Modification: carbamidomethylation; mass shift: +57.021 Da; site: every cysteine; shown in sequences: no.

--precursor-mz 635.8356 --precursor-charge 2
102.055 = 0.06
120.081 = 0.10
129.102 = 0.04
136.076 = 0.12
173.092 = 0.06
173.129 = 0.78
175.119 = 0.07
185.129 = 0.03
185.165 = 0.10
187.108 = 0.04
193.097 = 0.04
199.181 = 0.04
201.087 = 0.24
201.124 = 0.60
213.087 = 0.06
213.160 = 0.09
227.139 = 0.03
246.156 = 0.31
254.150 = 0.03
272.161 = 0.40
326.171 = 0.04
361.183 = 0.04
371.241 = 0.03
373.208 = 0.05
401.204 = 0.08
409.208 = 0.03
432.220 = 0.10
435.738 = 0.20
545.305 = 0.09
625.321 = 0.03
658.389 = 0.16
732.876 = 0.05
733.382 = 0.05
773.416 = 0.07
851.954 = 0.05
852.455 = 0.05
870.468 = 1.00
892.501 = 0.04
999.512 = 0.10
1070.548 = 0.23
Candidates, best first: {"SLAEPDLLADAR": 0.99}
Mods: none
Precursor neutral mass: 1269.657 Da
Order not shown by the fragments: S1-L2
Identified fragments: y1 at 175.12; y2 at 246.16; y3 at 361.18; y4 at 432.22; y5 at 545.31; y6 at 658.39; y7 at 773.42; y8 at 870.47; y8^2+ at 435.74; y9 at 999.51; y10 at 1070.55; b2 at 201.12; b3 at 272.16; b4 at 401.20; y8-18 at 852.46; b3-18 at 254.15; a2 at 173.13; a4 at 373.21; internal-AE-28 at 173.09; internal-LA at 185.13; internal-AE at 201.09; internal-PD at 213.09; internal-PDL at 326.17; internal-PDLLAD at 625.32; immonium E at 102.06

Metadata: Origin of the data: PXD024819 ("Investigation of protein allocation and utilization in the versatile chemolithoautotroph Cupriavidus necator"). Material from Cupriavidus necator H16 was analysed. The sample: strain: H16 (DSM 428); genome: GCA_000009285.2; material: whole cells; setting: chemostat steady state; medium: minimal medium, ammonium limitation (fructose carbon source); dilution rate: 0.25 per hour. Digestion was done with trypsin. The instrument in this experiment was Q Exactive HF; ions were fragmented by HCD.